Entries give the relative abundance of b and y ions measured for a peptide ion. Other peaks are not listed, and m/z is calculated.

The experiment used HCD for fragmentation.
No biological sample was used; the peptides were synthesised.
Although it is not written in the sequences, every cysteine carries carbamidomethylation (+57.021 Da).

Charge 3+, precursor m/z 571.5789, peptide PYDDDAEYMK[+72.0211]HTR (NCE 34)
175.119=0.853 y(1)+
207.116=0.070 y(3)++
261.123=0.143 b(2)+
276.167=0.451 y(2)+
307.174=0.108 y(4)++
372.695=0.082 y(5)++
376.150=0.136 b(3)+
413.226=0.795 y(3)+
454.226=0.282 y(6)++
491.177=0.147 b(4)+
554.266=0.177 y(8)++
606.204=0.287 b(5)+
611.780=0.114 y(9)++
613.342=0.901 y(4)+
669.293=0.083 y(10)++
677.241=0.075 b(6)+
726.807=0.259 y(11)++
744.382=0.945 y(5)+
806.284=0.140 b(7)+
808.338=0.174 y(12)++
907.445=1.000 y(6)+
1036.488=0.582 y(7)+
1107.525=0.168 y(8)+
1222.552=0.206 y(9)+
1337.579=0.085 y(10)+

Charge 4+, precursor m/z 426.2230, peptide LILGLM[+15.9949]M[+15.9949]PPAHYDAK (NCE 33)
147.113=1.000 y(1)+
218.150=0.896 y(2)+
227.175=0.348 b(2)+
333.177=0.243 y(3)+
449.725=0.149 y(8)++
496.240=0.158 y(4)+
633.299=0.070 y(5)+
801.389=0.087 y(7)+
898.442=0.260 y(8)+

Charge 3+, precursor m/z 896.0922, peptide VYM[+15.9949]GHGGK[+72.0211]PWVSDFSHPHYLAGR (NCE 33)
175.119=0.087 y(1)+
232.140=0.059 y(2)+
263.139=0.070 b(2)+
303.178=0.057 y(3)+
358.696=0.050 y(6)++
407.222=0.119 y(7)++
416.262=0.089 y(4)+
459.711=0.025 b(8)++
475.751=0.050 y(8)++
579.325=0.180 y(5)+
592.802=0.058 y(10)++
601.277=0.029 b(10)++
604.255=0.057 b(5)+
650.811=0.045 b(11)++
693.831=0.061 y(12)++
694.327=0.043 b(12)++
716.384=0.133 y(6)+
718.298=0.029 b(7)+
743.365=0.027 y(13)++
813.437=1.000 y(7)+
884.931=0.291 y(15)++
918.414=0.216 b(8)+
950.495=0.077 y(8)+
1013.500=0.044 y(17)++
1037.528=0.110 y(9)+
1042.011=0.096 y(18)++
1110.540=0.038 y(19)++
1139.051=0.049 y(20)++
1184.596=0.107 y(10)+
1299.623=0.073 y(11)+
1300.614=0.053 b(11)+
1386.655=0.301 y(12)+
1387.646=0.176 b(12)+
1485.723=0.068 y(13)+
1502.673=0.026 b(13)+
1768.855=0.053 y(15)+

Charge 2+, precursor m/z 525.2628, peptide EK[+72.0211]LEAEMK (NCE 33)
147.113=0.308 y(1)+
278.153=0.539 y(2)+
330.166=0.195 b(2)+
407.196=0.113 y(3)+
443.250=0.057 b(3)+
460.742=0.050 y(7)++
478.233=0.429 y(4)+
607.276=0.548 y(5)+
643.330=0.012 b(5)+
720.360=1.000 y(6)+
772.372=0.017 b(6)+
920.476=0.036 y(7)+

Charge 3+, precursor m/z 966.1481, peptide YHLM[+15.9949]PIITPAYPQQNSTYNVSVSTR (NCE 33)
175.119=0.481 y(1)+
276.167=0.104 y(2)+
301.130=0.339 b(2)+
363.199=0.485 y(3)+
414.214=0.429 b(3)+
462.267=0.142 y(4)+
549.299=0.589 y(5)+
561.249=0.683 b(4)+
648.367=0.363 y(6)+
762.410=0.578 y(7)+
771.386=0.392 b(6)+
771.395=0.392 b(13)++
790.887=0.563 y(14)++
872.418=0.151 y(15)++
884.470=0.476 b(7)+
925.474=0.750 y(8)+
985.518=0.587 b(8)+
1026.521=0.583 y(9)+
1113.553=0.718 y(10)+
1153.607=0.572 b(10)+
1227.596=1.000 y(11)+
1267.623=0.186 b(22)++
1316.671=0.542 b(11)+
1355.655=0.833 y(12)+
1580.766=0.772 y(14)+